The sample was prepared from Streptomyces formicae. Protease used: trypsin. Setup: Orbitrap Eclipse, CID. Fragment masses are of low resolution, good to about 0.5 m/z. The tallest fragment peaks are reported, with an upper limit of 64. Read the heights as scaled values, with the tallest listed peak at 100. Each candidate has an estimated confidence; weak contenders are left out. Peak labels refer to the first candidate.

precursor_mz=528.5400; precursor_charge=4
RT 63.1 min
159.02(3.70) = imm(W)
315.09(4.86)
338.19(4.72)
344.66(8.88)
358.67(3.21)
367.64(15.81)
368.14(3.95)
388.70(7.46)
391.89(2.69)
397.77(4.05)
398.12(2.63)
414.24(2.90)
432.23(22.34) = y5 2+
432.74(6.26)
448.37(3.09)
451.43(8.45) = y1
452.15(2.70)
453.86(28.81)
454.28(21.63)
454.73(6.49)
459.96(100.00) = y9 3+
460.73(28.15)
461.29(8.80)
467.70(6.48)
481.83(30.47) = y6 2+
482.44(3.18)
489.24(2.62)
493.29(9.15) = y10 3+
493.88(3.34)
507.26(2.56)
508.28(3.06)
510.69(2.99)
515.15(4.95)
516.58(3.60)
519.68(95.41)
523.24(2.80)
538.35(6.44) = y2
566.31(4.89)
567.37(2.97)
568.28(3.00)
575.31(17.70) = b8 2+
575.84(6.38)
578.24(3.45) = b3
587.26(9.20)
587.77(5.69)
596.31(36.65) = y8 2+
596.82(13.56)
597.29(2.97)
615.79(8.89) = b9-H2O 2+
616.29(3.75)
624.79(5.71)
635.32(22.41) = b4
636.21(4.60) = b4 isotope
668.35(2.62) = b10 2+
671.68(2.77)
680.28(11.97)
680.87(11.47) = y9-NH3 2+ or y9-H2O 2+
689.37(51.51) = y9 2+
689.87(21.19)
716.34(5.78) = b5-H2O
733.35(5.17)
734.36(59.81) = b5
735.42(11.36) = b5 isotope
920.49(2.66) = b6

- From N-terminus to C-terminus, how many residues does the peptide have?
  14 amino acid residues.

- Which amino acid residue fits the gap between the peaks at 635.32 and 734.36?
  Gap: 99.04 | Match: valine (V) | Residue mass: 99.07

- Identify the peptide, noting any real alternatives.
  (tmtpro)-SADGVWQTVSTHSK(tmtpro)
Conf.: 99%

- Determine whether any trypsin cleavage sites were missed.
  It has none.

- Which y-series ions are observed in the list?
  y1, y2, y5, y6, y8, y9 and y10.

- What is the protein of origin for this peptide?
  Lipoprotein (KY5_4690c, A0A291QDR2), residues 206 to 219.

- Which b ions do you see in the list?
  b3, b4, b5, b6, b8 and b10.